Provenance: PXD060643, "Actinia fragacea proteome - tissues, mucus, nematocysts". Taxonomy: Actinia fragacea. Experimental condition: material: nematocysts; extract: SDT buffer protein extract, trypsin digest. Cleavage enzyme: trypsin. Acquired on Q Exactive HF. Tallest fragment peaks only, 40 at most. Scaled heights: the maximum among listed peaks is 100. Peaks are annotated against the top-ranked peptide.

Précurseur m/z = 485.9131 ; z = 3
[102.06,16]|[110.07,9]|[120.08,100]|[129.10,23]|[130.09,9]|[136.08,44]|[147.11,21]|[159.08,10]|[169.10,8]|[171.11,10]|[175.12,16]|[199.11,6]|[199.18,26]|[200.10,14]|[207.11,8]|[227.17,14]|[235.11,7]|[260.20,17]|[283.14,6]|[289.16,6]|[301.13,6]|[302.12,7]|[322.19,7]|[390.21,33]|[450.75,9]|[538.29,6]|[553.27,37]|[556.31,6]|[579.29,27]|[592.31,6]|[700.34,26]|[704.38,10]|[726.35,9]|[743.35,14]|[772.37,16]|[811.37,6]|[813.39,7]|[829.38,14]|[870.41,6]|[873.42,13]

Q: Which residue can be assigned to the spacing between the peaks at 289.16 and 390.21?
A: For a gap of 101.05, the match is threonine (T), with residue mass 101.05.

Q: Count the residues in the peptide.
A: Its length is 12 residues.

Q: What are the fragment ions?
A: 102.06 = a1 | 120.08 = F immonium | 136.08 = Y immonium | 175.12 = y1 | 289.16 = y2 | 390.21 = y3 | 538.29 = b5-18 | 553.27 = y4 | 556.31 = b5 | 700.34 = y5 | 811.37 = y6-18 | 829.38 = y6

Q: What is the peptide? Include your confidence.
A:
1) EKINAAEFYTNR (99%)

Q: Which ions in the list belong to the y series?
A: y1, y2, y3, y4, y5 and y6.

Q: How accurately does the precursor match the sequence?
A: With a calculated m/z of 485.9124, the error comes to +1.4 ppm.